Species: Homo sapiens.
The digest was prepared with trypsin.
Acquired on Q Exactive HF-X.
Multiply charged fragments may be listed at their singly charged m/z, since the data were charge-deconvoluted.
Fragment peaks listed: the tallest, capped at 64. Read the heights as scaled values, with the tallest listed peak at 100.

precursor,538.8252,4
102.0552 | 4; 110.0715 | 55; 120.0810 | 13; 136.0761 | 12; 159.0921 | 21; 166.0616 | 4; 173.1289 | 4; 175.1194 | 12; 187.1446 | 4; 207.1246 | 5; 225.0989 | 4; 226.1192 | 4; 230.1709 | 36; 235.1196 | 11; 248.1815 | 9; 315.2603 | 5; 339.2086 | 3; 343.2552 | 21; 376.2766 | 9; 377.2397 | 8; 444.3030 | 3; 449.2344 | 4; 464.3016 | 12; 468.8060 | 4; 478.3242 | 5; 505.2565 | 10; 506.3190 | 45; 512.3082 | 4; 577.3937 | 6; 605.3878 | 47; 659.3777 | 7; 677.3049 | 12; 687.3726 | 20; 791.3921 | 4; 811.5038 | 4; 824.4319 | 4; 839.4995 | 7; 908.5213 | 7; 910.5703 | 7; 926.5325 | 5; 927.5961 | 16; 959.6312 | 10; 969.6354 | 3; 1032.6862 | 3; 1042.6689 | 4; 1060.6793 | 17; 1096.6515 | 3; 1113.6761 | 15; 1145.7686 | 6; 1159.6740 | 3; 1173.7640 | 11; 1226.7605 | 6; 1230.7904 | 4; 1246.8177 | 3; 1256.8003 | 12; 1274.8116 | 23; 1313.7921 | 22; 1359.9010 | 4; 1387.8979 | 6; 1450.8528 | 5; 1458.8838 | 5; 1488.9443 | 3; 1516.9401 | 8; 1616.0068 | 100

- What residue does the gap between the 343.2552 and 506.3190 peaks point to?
  The gap is 163.0638, which matches tyrosine (Y), residue mass 163.0633.

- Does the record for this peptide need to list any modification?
  Yes; a TMT 6/10/11-plex tag on the N-terminus and a TMT 6/10/11-plex tag on K12.

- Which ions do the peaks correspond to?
  175.1194 (y1+); 927.5961 (y6+); 464.3016 (y6++); 1113.6761 (y7+); 1226.7605 (y8+); 1313.7921 (y9+); 1450.8528 (y10+); 343.2552 (b1+); 506.3190 (b2+); 605.3878 (b3+); 839.4995 (b5+); 926.5325 (b6+); 910.5703 (y6-NH3+); 1096.6515 (y7-NH3+); 908.5213 (b6-H2O+); 315.2603 (a1+); 478.3242 (a2+); 577.3937 (a3+); 811.5038 (a5+); 207.1246 (internal PH-CO); 225.0989 (internal HS); 226.1192 (internal PQ); 235.1196 (internal PH); 110.0715 (Imm-H); 136.0761 (Imm-Y); 159.0921 (Imm-W); 230.1709 (tag ion)

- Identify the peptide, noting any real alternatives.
    [TMT6plex]-LYVPHSLWPQIK[TMT6plex]GR [0.99]

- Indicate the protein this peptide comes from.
  Delta-1-pyrroline-5-carboxylate dehydrogenase, mitochondrial (ALDH4A1, P30038), residues 354 to 367.

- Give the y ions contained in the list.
  y1, y6, y7, y8, y9 and y10.

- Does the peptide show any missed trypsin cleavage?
  The chain stayed uncut after K12, which makes 1.